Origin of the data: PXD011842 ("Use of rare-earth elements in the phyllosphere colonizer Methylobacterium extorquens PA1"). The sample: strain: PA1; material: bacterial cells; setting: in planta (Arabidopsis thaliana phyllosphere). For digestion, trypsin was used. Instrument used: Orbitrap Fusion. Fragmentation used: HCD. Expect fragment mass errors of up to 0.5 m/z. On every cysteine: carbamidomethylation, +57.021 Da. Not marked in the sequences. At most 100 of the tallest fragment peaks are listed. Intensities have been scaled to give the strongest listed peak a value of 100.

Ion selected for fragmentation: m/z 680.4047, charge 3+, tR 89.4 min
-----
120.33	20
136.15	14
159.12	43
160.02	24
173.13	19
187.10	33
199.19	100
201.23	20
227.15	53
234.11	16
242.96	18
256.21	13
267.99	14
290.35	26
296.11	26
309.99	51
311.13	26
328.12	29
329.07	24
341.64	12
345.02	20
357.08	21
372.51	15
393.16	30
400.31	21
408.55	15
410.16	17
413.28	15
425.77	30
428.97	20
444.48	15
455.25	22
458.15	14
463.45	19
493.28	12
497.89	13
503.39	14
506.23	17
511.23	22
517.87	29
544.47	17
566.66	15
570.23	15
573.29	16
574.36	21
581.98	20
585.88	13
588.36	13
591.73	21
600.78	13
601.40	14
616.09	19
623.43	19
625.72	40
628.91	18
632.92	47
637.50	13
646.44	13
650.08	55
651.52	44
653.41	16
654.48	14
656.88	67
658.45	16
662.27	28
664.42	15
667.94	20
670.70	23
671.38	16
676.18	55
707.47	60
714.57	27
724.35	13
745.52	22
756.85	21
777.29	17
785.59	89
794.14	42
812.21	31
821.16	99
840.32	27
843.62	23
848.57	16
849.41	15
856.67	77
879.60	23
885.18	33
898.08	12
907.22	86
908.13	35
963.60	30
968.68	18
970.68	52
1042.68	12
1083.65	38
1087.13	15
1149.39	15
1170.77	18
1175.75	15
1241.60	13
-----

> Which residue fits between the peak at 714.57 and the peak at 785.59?
Between the peaks lies a gap of 71.02, matching alanine (A), for which the residue mass is 71.04.

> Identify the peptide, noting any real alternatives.
1. ILTAAGVTAASLNAAINALRK (99%)

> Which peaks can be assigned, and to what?
601.40 y5, 714.57 y6, 785.59 y7, 428.97 y8^2+, 970.68 y9, 1083.65 y10, 1170.77 y11, 585.88 y11^2+, 656.88 y13^2+, 707.47 y14^2+, 821.16 y17^2+, 907.22 y19^2+, 963.60 y20^2+, 227.15 b2, 199.19 a2, 856.67 y8 or y18^2+

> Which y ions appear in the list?
y5, y6, y7, y8, y9, y10, y11, y13, y14, y17, y19 and y20.